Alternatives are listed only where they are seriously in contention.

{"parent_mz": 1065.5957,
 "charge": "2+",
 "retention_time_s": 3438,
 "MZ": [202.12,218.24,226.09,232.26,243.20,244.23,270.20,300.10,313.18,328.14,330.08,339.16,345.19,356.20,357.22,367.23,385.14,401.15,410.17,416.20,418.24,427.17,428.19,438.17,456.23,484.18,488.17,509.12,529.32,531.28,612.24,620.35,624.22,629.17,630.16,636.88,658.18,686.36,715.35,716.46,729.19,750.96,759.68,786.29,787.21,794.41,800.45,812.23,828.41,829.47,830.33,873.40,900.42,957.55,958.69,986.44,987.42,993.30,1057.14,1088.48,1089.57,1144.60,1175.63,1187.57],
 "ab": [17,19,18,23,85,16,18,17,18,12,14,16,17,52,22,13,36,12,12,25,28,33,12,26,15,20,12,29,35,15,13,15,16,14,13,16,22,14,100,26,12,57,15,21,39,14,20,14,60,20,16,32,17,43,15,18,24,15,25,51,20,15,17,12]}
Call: RIPYVEDIGTINEVISLAK 0.99
PTMs: none
Theoretical neutral mass: 2129.1732 Da
Error: +1.7 ppm
Share of listed intensity explained: 18%
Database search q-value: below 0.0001
Source protein: Putative pyruvate, phosphate dikinase regulatory protein (yqfL, P54470)
Position in protein: 39-57
Protein's organism: Bacillus subtilis
Order not shown by the fragments: R1-I2, Y4-E13, S16-L17, A18-K19
What each peak is:
y2: 218.24
b2: 270.20
y3-H2O: 313.18
a3: 339.16
b3: 367.23
y4-NH3: 401.15
y4: 418.24
y5: 531.28
b5-NH3: 612.24
b13++: 750.96
y8 or b7: 873.40
b8 or y9: 986.44
y11 or b10: 1144.60

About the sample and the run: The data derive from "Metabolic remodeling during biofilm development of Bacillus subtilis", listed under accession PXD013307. The analysed material came from Bacillus subtilis subsp. subtilis NCIB 3610 = ATCC 6051 = DSM 10. Conditions of this sample: strain: NCIB 3610; material: pellicle biofilm cells; time: 28 h. The proteins underwent trypsin digestion. How were the ions fragmented? By HCD. The fragment scans are low resolution (about ±0.5 m/z).